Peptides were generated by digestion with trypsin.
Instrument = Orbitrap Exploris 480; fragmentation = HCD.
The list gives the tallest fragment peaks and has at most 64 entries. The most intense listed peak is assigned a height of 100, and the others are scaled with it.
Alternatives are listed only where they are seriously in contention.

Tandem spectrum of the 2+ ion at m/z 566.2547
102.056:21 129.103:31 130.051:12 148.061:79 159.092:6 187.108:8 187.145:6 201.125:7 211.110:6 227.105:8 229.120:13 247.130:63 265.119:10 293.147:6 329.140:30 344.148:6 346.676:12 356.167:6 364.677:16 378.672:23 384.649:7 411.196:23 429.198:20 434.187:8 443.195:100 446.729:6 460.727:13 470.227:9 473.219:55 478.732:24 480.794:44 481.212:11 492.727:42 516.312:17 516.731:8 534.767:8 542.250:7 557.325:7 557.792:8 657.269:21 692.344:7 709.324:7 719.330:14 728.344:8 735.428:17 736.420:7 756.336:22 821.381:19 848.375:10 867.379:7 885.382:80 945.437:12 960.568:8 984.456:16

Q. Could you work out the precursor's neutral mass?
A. 1130.495 Da. Working: subtract the proton mass 1.00728 from the m/z, then multiply by 2.

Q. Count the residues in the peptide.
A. 9 residues long.

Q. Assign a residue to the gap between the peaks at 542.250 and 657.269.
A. Subtraction gives 115.019, which matches the residue mass of aspartate (D) (115.027).

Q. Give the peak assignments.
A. 102.056 is imm E; 130.051 is y1-H2O; 148.061 is y1; 229.120 is y2-H2O; 247.130 is y2; 329.140 is b5^2; 344.148 is DVE internal; 378.672 is b6^2; 434.187 is b7-H2O^2; 443.195 is b7^2; 492.727 is b8^2; 542.250 is b4; 657.269 is b5; 692.344 is b6-CH4SO; 709.324 is y6-H2O; 728.344 is a6; 756.336 is b6; 821.381 is b7-CH4SO; 867.379 is b7-H2O; 885.382 is b7; 984.456 is b8

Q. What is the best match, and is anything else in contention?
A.
  M[Oxidation]KEHDVEVE [0.95]